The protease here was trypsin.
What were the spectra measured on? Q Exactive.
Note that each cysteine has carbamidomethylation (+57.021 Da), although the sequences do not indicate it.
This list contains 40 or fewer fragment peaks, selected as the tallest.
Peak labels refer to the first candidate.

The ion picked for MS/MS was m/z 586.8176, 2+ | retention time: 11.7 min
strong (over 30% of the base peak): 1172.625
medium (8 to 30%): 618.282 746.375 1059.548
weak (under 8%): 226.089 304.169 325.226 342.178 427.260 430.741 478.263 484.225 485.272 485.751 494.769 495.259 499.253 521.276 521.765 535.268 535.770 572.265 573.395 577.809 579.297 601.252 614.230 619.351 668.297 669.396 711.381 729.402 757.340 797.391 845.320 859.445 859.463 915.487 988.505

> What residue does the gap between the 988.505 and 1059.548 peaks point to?
Spacing 71.043 -> alanine (A), residue mass 71.037.

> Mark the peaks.
618.28 is y5 | 746.38 is y6 +K | 859.46 is y7 +L | 988.51 is y8 +E | 1059.55 is y9 +A | 427.26 is b4 | 669.40 is b6 +KN | 601.25 is y5-NH3 | 485.75 is y8-H2O^2+ | 521.28 is y9-H2O^2+ | 521.77 is y9-NH3^2+ | 577.81 is precursor-H2O^2+ | 1172.63 is precursor | 485.27 is internal ELKN

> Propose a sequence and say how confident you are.
  LAELKNEAER | confident

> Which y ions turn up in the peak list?
y5, y6, y7, y8 and y9.

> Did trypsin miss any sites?
1 altogether: after K5.